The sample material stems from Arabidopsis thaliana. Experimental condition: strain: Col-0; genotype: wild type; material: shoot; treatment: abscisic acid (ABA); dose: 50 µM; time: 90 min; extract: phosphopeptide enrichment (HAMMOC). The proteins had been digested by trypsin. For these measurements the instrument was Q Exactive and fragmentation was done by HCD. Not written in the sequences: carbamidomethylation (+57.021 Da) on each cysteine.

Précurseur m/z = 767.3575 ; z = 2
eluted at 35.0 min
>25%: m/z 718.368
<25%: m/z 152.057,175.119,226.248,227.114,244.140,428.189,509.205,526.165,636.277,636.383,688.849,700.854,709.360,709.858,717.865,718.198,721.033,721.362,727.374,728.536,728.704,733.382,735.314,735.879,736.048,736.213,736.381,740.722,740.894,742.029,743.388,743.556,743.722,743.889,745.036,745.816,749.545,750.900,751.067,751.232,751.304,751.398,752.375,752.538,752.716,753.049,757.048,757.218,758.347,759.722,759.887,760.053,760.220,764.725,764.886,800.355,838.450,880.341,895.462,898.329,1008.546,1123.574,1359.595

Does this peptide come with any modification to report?
Yep: phosphorylation on S3.

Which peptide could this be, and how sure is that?
* SRS(+79.97)DLGSDLYGKR: 98%

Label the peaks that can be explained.
y1+ 175.119
b2-NH3+ 227.114
b2+ 244.140
b4-H3PO4+ 428.189
b4+ 526.165
y5+ 636.383
parent-H3PO4++ 718.368
parent-H2O++ 758.347
b8-H3PO4+ 800.355
y8+ 895.462
b8+ 898.329
y9+ 1008.546
y10+ 1123.574
b12+ 1359.595

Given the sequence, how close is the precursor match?
Compared with the calculated m/z (767.3565), the error amounts to +1.3 ppm.

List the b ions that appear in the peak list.
b2, b4, b8 and b12.

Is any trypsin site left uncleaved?
The missed-cleavage count is 2, with no cut after R2 and K12.

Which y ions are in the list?
y1, y5, y8, y9 and y10.